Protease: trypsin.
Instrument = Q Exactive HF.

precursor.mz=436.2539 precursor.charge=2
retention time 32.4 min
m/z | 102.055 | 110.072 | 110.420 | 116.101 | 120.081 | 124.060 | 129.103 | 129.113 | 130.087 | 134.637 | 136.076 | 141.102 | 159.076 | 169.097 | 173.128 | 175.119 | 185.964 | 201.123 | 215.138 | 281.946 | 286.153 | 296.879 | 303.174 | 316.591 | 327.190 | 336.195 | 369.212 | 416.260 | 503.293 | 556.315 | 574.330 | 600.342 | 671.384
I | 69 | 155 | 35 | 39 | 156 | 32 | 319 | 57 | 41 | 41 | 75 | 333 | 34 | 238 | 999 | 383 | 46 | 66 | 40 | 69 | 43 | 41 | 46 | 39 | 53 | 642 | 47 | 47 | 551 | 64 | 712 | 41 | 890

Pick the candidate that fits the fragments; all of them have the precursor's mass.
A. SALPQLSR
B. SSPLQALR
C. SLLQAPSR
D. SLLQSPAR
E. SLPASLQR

The answer is SLPASLQR, option E.

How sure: 99%
Annotated peaks:
ion	m/z
y1	175.119
y2	303.174
y3	416.260
y4	503.293
y5	574.330
y6	671.384
y6++	336.195
b2	201.123
b4	369.212
y2-NH3	286.153
y5-H2O	556.315
y6-H2O++	327.190
a2	173.128
PA-CO internal	141.102
AS internal	159.076
PA internal	169.097
immonium R	129.113